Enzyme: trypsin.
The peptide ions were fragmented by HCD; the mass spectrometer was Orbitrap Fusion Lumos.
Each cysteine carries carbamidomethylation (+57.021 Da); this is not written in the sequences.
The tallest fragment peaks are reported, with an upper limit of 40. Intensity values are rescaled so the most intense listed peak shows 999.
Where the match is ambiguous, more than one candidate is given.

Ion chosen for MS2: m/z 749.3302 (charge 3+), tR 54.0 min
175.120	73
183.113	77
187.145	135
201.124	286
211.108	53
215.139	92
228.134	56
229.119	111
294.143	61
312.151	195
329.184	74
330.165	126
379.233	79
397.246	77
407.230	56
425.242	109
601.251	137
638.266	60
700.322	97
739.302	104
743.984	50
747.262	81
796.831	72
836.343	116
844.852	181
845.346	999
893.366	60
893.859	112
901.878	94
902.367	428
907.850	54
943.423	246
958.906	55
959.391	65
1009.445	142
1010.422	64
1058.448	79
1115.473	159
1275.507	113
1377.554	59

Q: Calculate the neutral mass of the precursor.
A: A neutral mass of 2244.969 Da follows from (m/z − 1.00728) × 3.

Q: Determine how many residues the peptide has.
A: The peptide has 19 residues.

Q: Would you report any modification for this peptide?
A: Yes. On the peptide: deamidation on N12.

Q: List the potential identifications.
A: EVTINPDTTCGN[Deamidated]GWVCEHR - firm

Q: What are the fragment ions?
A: y1 = 175.120 | y4 = 601.251 | y5 = 700.322 | y7 = 943.423 | y8 = 1058.448 | y9 = 1115.473 | y10 = 1275.507 | y10++ = 638.266 | y12++ = 739.302 | y14++ = 845.346 | y15++ = 902.367 | y16++ = 958.906 | y17++ = 1009.445 | b2 = 229.119 | b3 = 330.165 | y14-H2O++ = 836.343 | y15-H2O++ = 893.366 | y15-NH3++ = 893.859 | b2-H2O = 211.108 | b3-H2O = 312.151 | b4-H2O = 425.242 | a2 = 201.124 | internal-TI-CO = 187.145 | internal-TI = 215.139 | internal-IN = 228.134 | internal-TIN = 329.184

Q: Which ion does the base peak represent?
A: Identity of m/z 845.346: y14++ - the last 14 residues (PDTTCGNGWVCEHR), charge 2+.

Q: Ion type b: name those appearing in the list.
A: b2 and b3.

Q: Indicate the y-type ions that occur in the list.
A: y1, y4, y5, y7, y8, y9, y10, y12, y14, y15, y16 and y17.

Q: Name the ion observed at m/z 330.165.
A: m/z 330.165 = b3; the first 3 residues (EVT), charge 1+.